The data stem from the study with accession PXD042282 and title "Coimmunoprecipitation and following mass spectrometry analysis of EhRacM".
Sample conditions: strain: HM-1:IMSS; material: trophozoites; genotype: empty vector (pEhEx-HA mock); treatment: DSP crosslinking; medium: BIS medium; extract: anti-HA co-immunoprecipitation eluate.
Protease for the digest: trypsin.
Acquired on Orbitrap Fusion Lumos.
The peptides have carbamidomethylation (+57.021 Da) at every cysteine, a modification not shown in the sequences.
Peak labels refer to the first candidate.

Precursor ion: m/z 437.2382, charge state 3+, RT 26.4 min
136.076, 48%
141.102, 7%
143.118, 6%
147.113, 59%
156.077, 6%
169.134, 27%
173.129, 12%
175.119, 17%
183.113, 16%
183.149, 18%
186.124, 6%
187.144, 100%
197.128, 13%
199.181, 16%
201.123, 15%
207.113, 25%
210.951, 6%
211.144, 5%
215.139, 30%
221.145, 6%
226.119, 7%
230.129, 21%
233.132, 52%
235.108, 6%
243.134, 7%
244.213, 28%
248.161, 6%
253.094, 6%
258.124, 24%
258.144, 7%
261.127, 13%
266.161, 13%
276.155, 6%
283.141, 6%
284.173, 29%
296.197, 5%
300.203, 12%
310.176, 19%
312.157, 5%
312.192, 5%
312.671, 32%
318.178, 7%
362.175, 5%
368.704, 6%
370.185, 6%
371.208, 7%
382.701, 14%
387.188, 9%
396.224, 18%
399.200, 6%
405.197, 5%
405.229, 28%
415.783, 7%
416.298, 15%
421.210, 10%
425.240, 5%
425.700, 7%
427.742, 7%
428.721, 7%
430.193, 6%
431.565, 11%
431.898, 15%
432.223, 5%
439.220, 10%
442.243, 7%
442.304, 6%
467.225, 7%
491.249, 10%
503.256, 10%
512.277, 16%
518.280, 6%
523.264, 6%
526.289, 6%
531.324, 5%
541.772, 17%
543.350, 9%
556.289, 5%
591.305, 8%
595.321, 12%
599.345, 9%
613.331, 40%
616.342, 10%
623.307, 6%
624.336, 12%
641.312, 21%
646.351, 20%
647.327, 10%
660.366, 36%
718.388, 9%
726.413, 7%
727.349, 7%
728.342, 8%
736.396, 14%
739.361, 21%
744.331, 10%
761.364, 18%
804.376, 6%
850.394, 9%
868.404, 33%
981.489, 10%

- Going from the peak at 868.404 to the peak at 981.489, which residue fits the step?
  The residue mass of leucine or isoleucine (L/I) is 113.084, which matches the gap of 113.085.

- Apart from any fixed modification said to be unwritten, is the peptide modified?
  No modification to report.

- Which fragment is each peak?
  [(147.11, "y1"), (310.18, "y2"), (439.22, "y3"), (624.34, "y5"), (312.67, "y5++"), (739.36, "y6"), (370.19, "y6++"), (868.40, "y7"), (981.49, "y8"), (491.25, "y8++"), (541.77, "y9++"), (591.31, "y10++"), (442.30, "b4"), (421.21, "y3-H2O"), (850.39, "y7-H2O"), (425.70, "y7-H2O++"), (211.14, "b2-NH3"), (312.19, "b3-NH3"), (431.57, "precursor-NH3+++"), (430.19, "int. EDGK"), (136.08, "Imm-Y"), (431.90, "precursor-NH3+++ isotope")]

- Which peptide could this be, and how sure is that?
  KVTLEDGKEYK
Confidence in the match: 0.99
Probably co-isolated: M[Oxidation]LTLDHK, charge 2, m/z 437.23; its peaks: b2 261.13, y2 284.17, b3 362.18, y3 399.20, y5 613.33, y6 726.41, b6 727.35